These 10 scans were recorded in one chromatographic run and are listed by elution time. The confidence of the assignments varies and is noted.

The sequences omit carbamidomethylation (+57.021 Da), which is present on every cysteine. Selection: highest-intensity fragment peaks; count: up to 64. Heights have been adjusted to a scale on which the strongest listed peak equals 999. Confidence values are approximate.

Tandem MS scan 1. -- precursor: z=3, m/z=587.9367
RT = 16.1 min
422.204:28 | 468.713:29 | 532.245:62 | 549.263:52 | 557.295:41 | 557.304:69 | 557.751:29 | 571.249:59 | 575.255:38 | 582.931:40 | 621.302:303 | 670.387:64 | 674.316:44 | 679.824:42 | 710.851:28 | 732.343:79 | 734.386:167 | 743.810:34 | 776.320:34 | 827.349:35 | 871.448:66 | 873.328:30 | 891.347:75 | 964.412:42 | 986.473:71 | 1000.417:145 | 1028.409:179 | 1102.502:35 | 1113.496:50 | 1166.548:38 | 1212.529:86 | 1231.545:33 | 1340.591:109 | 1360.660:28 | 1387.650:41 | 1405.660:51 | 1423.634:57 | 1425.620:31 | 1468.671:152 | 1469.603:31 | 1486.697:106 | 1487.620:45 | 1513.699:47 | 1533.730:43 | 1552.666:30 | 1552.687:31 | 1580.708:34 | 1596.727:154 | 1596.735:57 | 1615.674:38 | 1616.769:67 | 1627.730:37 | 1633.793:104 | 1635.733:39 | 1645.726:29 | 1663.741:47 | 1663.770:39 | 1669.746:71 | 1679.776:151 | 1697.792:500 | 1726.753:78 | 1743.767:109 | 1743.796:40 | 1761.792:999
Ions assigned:
y3: 422.20
y5-CH4SO: 557.30
b9^2: 571.25
y5: 621.30
y6-CH4SO: 670.39
y11^2: 679.82
y6: 734.39
b6: 776.32
b7-CH4SO: 827.35
y7: 871.45
b7-H2O: 873.33
b7: 891.35
b8-CH4SO: 964.41
y8: 986.47
a8: 1000.42
b8: 1028.41
y10-CH4SO: 1166.55
b10: 1212.53
b11: 1340.59
b12-CH4SO: 1423.63
y12-H2O: 1468.67
b12-H2O: 1469.60
y12: 1486.70
b12: 1487.62
y13-H2O: 1596.74
b13: 1615.67
parent: 1761.79
Candidate sequences: {"M(+15.99)QQKEDDHLAQM(+15.99)QK": "99%"}
PTMs: oxidation on M1 and oxidation on M12; Mass error: +3.5 ppm; Residues the ladder does not order: M1-Q2, K4-D6

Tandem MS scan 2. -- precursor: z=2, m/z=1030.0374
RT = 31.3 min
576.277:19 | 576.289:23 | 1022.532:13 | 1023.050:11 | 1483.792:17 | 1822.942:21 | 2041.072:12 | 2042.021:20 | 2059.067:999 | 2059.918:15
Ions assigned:
y5: 576.28
b13: 1483.79
y16: 1822.94
parent: 2059.07
Candidate sequences: {"HVVYSVTVNNKEIPNMSK": "60%"}

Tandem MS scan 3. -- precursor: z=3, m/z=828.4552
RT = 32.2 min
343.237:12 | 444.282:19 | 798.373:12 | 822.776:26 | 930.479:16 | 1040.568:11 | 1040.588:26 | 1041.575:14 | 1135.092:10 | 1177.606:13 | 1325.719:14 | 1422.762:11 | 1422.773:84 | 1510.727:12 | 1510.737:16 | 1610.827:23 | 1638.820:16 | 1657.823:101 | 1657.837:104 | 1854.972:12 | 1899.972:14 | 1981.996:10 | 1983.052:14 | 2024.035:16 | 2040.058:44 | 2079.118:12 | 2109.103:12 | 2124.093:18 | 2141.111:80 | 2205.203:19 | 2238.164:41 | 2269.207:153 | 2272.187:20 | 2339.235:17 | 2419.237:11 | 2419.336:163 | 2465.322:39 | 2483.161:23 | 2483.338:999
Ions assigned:
b3: 343.24
b4: 444.28
parent-NH3^3: 822.78
b9-H2O: 930.48
y9: 1040.59
y21^2: 1135.09
y12: 1325.72
y13: 1422.77
b16-H2O: 1610.83
y17: 1854.97
y18: 1983.05
y19: 2040.06
b20: 2109.10
y20-NH3: 2124.09
y20: 2141.11
y21-CH4SO: 2205.20
b21: 2238.16
y21: 2269.21
parent: 2483.34
Candidate sequences: {"TIKTGQM(+15.99)ATIPIGDQGRNPIEVK": "90%"}
PTMs: oxidation on M7; Mass error: +9.0 ppm; Residues the ladder does not order: T1-I2, M7-I10, I12-D14, Q15-I20, V22-K23

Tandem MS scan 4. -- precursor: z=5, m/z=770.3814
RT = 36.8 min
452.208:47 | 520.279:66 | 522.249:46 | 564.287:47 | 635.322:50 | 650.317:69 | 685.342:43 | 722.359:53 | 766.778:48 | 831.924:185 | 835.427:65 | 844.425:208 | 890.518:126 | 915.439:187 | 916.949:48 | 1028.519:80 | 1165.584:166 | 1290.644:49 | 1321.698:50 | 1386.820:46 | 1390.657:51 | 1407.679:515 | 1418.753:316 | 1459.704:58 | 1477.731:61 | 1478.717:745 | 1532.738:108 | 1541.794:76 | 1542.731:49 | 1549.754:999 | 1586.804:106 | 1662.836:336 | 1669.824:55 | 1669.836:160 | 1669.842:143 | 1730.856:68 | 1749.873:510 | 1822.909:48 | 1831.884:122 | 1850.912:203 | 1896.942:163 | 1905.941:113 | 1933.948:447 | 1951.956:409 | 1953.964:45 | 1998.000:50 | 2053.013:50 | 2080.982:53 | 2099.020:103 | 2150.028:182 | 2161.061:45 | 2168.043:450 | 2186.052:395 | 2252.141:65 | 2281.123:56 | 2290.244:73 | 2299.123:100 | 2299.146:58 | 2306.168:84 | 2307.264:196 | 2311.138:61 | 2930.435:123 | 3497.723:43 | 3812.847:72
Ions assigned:
b4: 520.28
b12-H2O^2: 685.34
parent-H2O^5: 766.78
y15^2: 831.92
b15-H2O^2: 835.43
b15^2: 844.43
y7: 915.44
b16-H2O^2: 916.95
y8: 1028.52
y9: 1165.58
b11: 1290.64
y12-NH3: 1390.66
y12: 1407.68
y13: 1478.72
y14-NH3: 1532.74
y14: 1549.75
b14: 1586.80
y15: 1662.84
b15-H2O: 1669.82
y16: 1749.87
a16: 1822.91
b16: 1850.91
y17: 1896.94
b17-H2O: 1933.95
b17: 1951.96
y18: 1998.00
b18: 2099.02
y19: 2161.06
b19-H2O: 2168.04
b19: 2186.05
b20-H2O: 2281.12
b20: 2299.15
Candidate sequences: {"YDKIENGVNTRPQATYTFSLAAGNAHIGNYKYDR": "90%"}
PTMs: none; Mass error: -0.2 ppm; Protein match: DUF4270 family protein (D1632_15710, A0A3M7L9W1); Protein positions: 290-323; Residues the ladder does not order: Y1-I4, E5-R11, P12-A14, G23-A25, G28-R34

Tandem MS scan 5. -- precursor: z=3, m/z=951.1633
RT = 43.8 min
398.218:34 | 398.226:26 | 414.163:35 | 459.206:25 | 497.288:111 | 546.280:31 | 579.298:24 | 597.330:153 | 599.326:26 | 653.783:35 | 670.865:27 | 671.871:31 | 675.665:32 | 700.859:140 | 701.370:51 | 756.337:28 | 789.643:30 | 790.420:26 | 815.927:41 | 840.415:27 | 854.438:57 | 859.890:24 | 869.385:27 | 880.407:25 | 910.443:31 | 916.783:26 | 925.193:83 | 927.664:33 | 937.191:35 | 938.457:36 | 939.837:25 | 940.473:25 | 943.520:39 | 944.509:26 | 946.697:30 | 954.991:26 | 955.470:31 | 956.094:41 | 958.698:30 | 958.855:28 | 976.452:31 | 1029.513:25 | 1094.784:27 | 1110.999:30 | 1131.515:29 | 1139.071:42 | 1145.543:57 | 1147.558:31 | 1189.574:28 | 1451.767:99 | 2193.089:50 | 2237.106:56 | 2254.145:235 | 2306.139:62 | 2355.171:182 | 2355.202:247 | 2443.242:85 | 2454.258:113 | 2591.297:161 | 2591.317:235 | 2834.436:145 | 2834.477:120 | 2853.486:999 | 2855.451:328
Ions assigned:
b3: 398.22
b4: 497.29
y4: 546.28
y12^2: 700.86
y8: 943.52
b17^2: 954.99
y18^2: 1029.51
b13: 1451.77
y20-NH3: 2237.11
y20: 2254.15
y21: 2355.20
b22: 2443.24
y22: 2454.26
y23: 2591.32
Candidate sequences: {"FIHVTPVNLSTNQPTMQGNIIHAYR": "90%"}
PTMs: none; Mass error: +2.9 ppm; Protein match: T9SS C-terminal target domain-containing protein (D1632_03715, A0A3M7LG42); Protein positions: 67-91; Residues the ladder does not order: F1-I2, P6-V7, N8-Q13, P14-Q17, G18-I21, A23-R25

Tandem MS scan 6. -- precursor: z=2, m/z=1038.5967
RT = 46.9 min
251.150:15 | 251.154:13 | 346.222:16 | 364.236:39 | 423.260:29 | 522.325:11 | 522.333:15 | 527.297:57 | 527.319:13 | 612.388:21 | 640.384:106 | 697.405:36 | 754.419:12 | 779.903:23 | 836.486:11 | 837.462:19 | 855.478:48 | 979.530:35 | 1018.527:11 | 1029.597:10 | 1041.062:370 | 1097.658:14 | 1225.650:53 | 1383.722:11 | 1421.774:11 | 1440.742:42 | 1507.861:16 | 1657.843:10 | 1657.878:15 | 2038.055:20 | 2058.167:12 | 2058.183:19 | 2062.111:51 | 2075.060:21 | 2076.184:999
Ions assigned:
b5: 527.32
y9: 979.53
parent-H2O^2: 1029.60
b10: 1097.66
y13: 1421.77
parent: 2076.18
Candidate sequences: {"IKDVAKDITIPLIYGGMTK": "60%"}

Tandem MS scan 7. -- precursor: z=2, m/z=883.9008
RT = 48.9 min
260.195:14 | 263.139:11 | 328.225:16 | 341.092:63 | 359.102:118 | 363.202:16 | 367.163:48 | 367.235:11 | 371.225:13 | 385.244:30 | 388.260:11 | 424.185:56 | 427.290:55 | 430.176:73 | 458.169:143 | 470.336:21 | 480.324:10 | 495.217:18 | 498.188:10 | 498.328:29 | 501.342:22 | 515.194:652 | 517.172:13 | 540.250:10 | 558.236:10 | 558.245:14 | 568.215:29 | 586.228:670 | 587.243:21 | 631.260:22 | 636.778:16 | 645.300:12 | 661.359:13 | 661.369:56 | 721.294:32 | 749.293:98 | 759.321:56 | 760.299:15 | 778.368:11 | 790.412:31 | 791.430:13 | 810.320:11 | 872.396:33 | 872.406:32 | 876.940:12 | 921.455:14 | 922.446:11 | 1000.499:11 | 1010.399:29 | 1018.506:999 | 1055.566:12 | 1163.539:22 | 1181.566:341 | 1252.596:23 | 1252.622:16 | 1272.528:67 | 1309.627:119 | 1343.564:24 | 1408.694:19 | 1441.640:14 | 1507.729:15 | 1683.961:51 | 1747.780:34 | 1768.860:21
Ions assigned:
y2: 260.20
b3-H2O: 341.09
b3: 359.10
y3-NH3: 371.23
y3: 388.26
a4: 430.18
b4: 458.17
y4: 501.34
b5: 515.19
a6: 558.24
b6-H2O: 568.22
b6: 586.23
internal PMECL: 631.26
y5: 661.37
a7: 721.29
b7: 749.29
internal PMECLQ: 759.32
y6: 790.41
y7: 921.46
y8-H2O: 1000.50
y8: 1018.51
y9: 1181.57
y10: 1252.60
y11: 1309.63
y12: 1408.69
Candidate sequences: {"(-17.03)-QSCVGAYPMECLQIK": "99%"}
PTMs: cyclisation to pyroglutamate on the N-terminus; Mass error: +1.9 ppm; Residues the ladder does not order: Q1-C3, I14-K15

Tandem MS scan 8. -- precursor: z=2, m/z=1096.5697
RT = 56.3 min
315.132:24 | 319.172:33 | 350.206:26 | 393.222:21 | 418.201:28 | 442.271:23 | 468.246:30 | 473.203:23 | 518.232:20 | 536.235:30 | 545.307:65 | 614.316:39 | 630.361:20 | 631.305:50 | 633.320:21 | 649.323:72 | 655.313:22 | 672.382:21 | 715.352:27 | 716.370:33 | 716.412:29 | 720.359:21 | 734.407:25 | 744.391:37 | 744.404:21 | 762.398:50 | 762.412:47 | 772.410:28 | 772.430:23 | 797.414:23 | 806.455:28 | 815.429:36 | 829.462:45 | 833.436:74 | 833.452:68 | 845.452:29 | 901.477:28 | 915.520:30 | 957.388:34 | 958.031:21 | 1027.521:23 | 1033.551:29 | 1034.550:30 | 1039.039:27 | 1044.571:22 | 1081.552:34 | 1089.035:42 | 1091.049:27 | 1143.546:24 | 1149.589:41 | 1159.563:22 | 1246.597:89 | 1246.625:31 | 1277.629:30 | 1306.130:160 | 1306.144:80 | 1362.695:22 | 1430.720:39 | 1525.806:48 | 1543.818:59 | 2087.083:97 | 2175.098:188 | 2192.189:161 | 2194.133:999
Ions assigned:
b5-H2O: 518.23
b5: 536.24
y4: 545.31
b6-H2O: 631.31
b6: 649.32
a7: 734.41
b7-H2O: 744.39
b7: 762.40
y14^2: 772.41
b8-H2O: 815.43
b8: 833.44
y9-NH3: 1027.52
b10: 1033.55
b10 13C: 1034.55
y19^2: 1039.04
y10: 1159.56
y11: 1246.60
b12: 1277.63
y13: 1430.72
y14-H2O: 1525.81
y14: 1543.82
Candidate sequences: {"DYLGSILAISDEAGNKLEQR": "90%"}
PTMs: none; Mass error: +5.8 ppm; Protein match: Teneurin-like YD-shell domain-containing protein (D1632_10710, A0A3M7LBY0); Protein positions: 1099-1118; Residues the ladder does not order: Y2-S5, D11-E12, A13-K16, L17-R20

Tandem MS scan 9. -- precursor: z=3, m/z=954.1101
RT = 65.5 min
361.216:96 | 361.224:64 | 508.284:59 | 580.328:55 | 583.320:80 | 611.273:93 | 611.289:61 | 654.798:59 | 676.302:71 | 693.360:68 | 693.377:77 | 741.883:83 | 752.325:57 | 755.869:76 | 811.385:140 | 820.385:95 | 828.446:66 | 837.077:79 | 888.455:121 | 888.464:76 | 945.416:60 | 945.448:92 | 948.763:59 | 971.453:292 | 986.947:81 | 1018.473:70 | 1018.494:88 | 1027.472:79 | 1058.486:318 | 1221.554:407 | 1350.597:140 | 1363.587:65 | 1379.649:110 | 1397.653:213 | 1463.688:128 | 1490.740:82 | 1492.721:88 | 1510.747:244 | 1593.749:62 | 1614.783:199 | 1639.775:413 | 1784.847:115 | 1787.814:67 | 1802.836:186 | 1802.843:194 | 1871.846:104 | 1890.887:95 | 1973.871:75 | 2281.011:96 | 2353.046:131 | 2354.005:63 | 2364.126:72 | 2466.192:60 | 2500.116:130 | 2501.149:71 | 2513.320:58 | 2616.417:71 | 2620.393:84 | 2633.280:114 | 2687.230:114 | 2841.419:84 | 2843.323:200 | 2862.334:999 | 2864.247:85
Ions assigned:
y3: 361.22
y4: 508.28
y10^2: 611.27
b12-H2O^2: 654.80
y6: 693.36
b14^2: 755.87
b15-H2O^2: 811.39
b15^2: 820.39
b8: 888.46
b17^2: 945.45
y8: 971.45
y17^2: 986.95
b18-NH3^2: 1018.47
y9: 1058.49
y10: 1221.55
y11: 1350.60
b13-H2O: 1379.65
b13: 1397.65
y12: 1463.69
b14-H2O: 1492.72
b14: 1510.75
b15: 1639.78
b16-H2O: 1784.85
b16: 1802.84
b17-H2O: 1871.85
b21: 2353.05
b22: 2500.12
Candidate sequences: {"SFKNPNSIMYSGALEYSYDNAFSVR": "90%"}
PTMs: none; Mass error: -3.1 ppm; Protein match: Type IX secretion system protein PorV domain-containing protein (D1631_08170, A0A3M7LDE2); Protein positions: 298-322; Residues the ladder does not order: S1-I8, M9-A13, Y18-D19, N20-A21, S23-R25

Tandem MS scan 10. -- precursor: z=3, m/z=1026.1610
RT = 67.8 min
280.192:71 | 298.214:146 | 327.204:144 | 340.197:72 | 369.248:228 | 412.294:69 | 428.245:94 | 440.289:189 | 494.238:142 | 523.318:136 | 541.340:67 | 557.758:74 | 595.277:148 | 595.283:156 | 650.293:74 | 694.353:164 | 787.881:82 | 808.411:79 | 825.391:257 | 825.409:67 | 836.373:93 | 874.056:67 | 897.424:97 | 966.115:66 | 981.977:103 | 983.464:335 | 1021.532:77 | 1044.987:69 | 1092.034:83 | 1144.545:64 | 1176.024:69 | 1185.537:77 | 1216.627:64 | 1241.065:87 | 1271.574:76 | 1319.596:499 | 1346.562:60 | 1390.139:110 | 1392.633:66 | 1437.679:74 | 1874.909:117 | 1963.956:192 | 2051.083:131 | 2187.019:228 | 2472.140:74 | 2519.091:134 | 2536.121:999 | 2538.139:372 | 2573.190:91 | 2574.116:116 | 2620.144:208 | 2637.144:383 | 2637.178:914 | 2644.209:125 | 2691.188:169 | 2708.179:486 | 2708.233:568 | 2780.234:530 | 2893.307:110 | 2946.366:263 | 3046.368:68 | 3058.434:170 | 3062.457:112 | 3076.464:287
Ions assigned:
b3: 298.21
internal ALAA: 327.20
b4: 369.25
a5: 412.29
b5: 440.29
y4: 494.24
b6-H2O: 523.32
b6: 541.34
y10^2: 557.76
y5: 595.28
y12^2: 650.29
y6: 694.35
y7: 825.39
b20^2: 981.98
y9: 983.46
y11: 1185.54
y27^2: 1390.14
y28-H2O^2: 1437.68
b19-NH3: 1874.91
y21: 2187.02
y24-CH4SO: 2472.14
y24-NH3: 2519.09
y24: 2536.12
y25-NH3: 2620.14
y25: 2637.18
y26-CH4SO: 2644.21
y26-NH3: 2691.19
y26: 2708.23
y29-NH3: 2946.37
parent: 3076.46
Candidate sequences: {"LALAATGEYTTFHGGTVSNAMSAMVTTM(+15.99)AR": "90%"}
PTMs: oxidation on M28; Mass error: +4.8 ppm; Residues the ladder does not order: L1-L3, G7-Y9, T10-S18, S22-A23, T27-R30

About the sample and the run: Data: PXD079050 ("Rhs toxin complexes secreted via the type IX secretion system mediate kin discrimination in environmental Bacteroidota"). Sample origin: Chryseobacterium nematophagum. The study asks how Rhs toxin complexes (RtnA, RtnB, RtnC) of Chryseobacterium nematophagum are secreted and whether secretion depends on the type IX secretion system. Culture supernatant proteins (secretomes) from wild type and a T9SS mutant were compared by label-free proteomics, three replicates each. The sample: material: culture supernatant (secreted proteins); genotype: wild type; time: overnight culture; extract: TCA precipitation. The protease here was trypsin. The instrument was timsTOF HT.